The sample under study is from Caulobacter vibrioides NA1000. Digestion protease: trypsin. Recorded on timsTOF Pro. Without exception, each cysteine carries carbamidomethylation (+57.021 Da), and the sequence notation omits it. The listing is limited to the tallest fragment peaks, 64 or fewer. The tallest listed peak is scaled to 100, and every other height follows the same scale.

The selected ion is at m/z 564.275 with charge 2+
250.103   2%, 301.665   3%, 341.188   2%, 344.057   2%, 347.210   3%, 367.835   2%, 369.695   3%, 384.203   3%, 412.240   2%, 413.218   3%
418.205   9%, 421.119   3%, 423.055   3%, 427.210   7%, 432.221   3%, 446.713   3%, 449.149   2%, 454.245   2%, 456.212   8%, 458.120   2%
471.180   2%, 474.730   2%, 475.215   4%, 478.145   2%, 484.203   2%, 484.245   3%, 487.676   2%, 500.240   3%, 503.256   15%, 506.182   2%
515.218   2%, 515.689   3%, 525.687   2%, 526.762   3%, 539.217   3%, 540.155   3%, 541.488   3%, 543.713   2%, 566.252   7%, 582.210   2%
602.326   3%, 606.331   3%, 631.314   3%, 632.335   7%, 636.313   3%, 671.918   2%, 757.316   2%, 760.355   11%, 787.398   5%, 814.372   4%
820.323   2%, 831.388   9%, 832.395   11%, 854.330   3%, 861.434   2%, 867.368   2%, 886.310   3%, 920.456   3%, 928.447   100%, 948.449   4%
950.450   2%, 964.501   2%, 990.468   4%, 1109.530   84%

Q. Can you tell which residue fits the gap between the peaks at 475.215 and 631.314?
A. It works out to 156.099, which fits arginine (R) (residue mass 156.101).

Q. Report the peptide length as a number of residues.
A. It contains 11 residues.

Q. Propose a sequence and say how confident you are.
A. QAPAERPQSSG (0.99)

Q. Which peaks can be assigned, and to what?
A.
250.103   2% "y3", 301.665   3% "none", 341.188   2% "none", 344.057   2% "none", 347.210   3% "none", 367.835   2% "none", 369.695   3% "none", 384.203   3% "none", 412.240   2% "none", 413.218   3% "none"
418.205   9% "none", 421.119   3% "none", 423.055   3% "none", 427.210   7% "none", 432.221   3% "none", 446.713   3% "none", 449.149   2% "none", 454.245   2% "none", 456.212   8% "y9-NH3++", 458.120   2% "none"
471.180   2% "none", 474.730   2% "b9-NH3++", 475.215   4% "y5", 478.145   2% "none", 484.203   2% "none", 484.245   3% "none", 487.676   2% "none", 500.240   3% "y10++", 503.256   15% "none", 506.182   2% "none"
515.218   2% "none", 515.689   3% "none", 525.687   2% "none", 526.762   3% "b10++", 539.217   3% "none", 540.155   3% "none", 541.488   3% "none", 543.713   2% "none", 566.252   7% "none", 582.210   2% "none"
602.326   3% "none", 606.331   3% "none", 631.314   3% "y6", 632.335   7% "none", 636.313   3% "b6-NH3", 671.918   2% "none", 757.316   2% "none", 760.355   11% "y7", 787.398   5% "none", 814.372   4% "y8-NH3"
820.323   2% "none", 831.388   9% "y8", 832.395   11% "none", 854.330   3% "none", 861.434   2% "none", 867.368   2% "none", 886.310   3% "none", 920.456   3% "none", 928.447   100% "y9", 948.449   4% "b9-NH3"
950.450   2% "none", 964.501   2% "none", 990.468   4% "none", 1109.530   84% "none"

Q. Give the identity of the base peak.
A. mz=928.447; ion=y9; description=the last 9 residues (PAERPQSSG), charge 1+

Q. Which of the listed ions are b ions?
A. b10.

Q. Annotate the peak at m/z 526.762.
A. For m/z 526.762, the assignment is b10++: the first 10 residues (QAPAERPQSS), charge 2+.

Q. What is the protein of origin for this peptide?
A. TonB-dependent outer membrane receptor (CCNA_01034, A0A0H3C8G9), residues 106 to 116.